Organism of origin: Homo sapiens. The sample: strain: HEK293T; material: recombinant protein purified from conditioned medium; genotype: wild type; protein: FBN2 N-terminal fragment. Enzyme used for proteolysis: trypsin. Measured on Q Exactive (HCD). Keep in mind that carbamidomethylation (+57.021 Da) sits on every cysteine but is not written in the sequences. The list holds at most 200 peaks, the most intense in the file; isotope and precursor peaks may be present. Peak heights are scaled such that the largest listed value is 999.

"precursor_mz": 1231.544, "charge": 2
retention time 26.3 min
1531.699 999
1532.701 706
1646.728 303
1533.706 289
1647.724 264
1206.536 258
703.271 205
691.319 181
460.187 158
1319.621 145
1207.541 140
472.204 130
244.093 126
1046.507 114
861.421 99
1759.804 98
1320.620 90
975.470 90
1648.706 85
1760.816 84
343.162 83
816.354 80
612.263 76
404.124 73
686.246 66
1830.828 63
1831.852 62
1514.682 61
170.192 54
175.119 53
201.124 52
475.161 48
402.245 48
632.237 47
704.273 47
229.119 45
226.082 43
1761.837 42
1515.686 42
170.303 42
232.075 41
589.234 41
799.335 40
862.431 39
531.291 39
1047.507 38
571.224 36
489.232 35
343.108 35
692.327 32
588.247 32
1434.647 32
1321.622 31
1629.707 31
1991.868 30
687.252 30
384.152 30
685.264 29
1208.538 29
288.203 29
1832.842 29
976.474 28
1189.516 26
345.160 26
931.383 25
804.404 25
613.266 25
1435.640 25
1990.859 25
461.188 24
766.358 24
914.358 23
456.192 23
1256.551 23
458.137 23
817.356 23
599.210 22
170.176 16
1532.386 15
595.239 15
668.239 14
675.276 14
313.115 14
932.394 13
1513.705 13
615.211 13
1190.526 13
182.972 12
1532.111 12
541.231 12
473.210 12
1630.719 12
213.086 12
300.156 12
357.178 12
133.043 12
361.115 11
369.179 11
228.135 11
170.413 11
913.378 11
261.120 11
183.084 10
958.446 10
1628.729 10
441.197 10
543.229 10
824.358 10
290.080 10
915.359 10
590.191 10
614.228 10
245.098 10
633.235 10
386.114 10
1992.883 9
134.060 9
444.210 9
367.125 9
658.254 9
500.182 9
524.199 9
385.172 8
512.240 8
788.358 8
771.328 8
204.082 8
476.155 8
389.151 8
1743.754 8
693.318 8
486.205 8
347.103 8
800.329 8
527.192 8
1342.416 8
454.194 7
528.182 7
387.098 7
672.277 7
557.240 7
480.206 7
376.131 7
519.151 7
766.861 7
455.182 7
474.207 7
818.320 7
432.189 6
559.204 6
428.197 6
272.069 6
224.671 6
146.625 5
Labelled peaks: y1 at 175.119 | y2 at 288.203 | y3 at 402.245 | y4 at 531.291 | y5 at 691.319 | y6 at 804.404 | y7 at 861.421 | y8 at 975.470 | y9 at 1046.507 | y10 at 1206.536 | y11 at 1319.621 | y12 at 1434.647 | y13 at 1531.699 | y13++ at 766.358 | y14 at 1646.728 | y15 at 1759.804 | y16 at 1830.828 | y17 at 1990.859 | b2 at 229.119 | b3 at 343.162 | b4 at 472.204 | b5 at 632.237 | b6 at 703.271 | b7 at 816.354 | b8 at 931.383 | b11 at 1256.551 | y8-NH3 at 958.446 | y10-NH3 at 1189.516 | y13-H2O at 1513.705 | y13-NH3 at 1514.682 | y14-H2O at 1628.729 | y14-NH3 at 1629.707 | b4-H2O at 454.194 | b4-NH3 at 455.182 | b5-H2O at 614.228 | b5-NH3 at 615.211 | b6-H2O at 685.264 | b6-NH3 at 686.246 | b7-NH3 at 799.335 | b8-H2O at 913.378 | b8-NH3 at 914.358 | a2 at 201.124 | a4 at 444.210 | a6 at 675.276 | a7 at 788.358 | int. CA-CO at 204.082 | int. DP at 213.086 | int. NE-H2O at 226.082 | int. IN at 228.135 | int. CA at 232.075 | int. NE at 244.093 | int. EC-H2O at 272.069 | int. EC at 290.080 | int. ALD at 300.156 | int. ECA-H2O at 343.108 | int. CAL at 345.160 | int. INE at 357.178 | int. ECA at 361.115 | int. NEC-H2O at 386.114 | int. DIC at 389.151 | int. NEC at 404.124 | int. LDPD at 441.197 | int. CALD at 460.187 | int. NECA at 475.161 | int. PDIC at 486.205 | int. PDICA at 557.240 | immonium C(cam) at 133.043 | int. NE isotope at 245.098 | int. CALD isotope at 461.188 | b4 isotope at 473.210 | b5 isotope at 633.235 | b6-NH3 isotope at 687.252 | y5 isotope at 692.327 | b6 isotope at 704.273 | y13++ isotope at 766.861 | b7 isotope at 817.356 | y7 isotope at 862.431 | b8-NH3 isotope at 915.359 | b8 isotope at 932.394 | y8 isotope at 976.474 | y9 isotope at 1047.507 | y10-NH3 isotope at 1190.526 | y10 isotope at 1207.541 | y10 2nd isotope at 1208.538 | y11 isotope at 1320.620 | y11 2nd isotope at 1321.622 | y12 isotope at 1435.640 | y13-NH3 isotope at 1515.686 | y13 isotope at 1532.701 | y13 2nd isotope at 1533.706 | y14-NH3 isotope at 1630.719 | y14 isotope at 1647.724 | y15 isotope at 1760.816 | y17 isotope at 1991.868 | y17 2nd isotope at 1992.883
Interpretation: DINECALDPDICANGICENLR (firm, 99%)
PTMs: only the fixed ones
Elemental formula: C98H160N30O38S3
Monoisotopic mass: 2461.0672 Da
Cleavages seen: 19 of 20
From protein: Fibrillin-2 (FBN2, P35556)
Taxon: Homo sapiens
Measured neutral mass: 2461.073 Da